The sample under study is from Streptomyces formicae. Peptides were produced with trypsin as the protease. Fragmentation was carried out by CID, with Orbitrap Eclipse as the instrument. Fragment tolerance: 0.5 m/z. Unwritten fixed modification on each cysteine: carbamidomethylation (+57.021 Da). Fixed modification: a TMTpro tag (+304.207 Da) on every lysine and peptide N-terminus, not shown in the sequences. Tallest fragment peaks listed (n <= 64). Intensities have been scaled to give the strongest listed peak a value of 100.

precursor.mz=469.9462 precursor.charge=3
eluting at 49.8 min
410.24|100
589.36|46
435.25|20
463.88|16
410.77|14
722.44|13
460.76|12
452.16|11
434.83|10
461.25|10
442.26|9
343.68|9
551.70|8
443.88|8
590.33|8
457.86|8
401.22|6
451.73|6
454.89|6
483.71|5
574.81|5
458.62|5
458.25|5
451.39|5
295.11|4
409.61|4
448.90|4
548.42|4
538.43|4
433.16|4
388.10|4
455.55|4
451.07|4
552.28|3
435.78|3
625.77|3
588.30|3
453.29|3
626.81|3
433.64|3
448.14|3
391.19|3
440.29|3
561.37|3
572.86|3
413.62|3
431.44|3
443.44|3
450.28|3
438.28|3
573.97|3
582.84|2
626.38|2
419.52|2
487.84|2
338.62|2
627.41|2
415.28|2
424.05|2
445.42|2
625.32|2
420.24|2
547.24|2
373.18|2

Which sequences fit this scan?
HFPPSSK, 0.99

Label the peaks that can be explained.
451.39 y1 | 538.43 y2 | 625.32 y3 | 722.44 y4 | 410.24 y5 2+ | 442.26 b1 | 589.36 b2 | 343.68 b3 2+ | 561.37 a2 | 443.44 b1 iso1 | 590.33 b2 iso1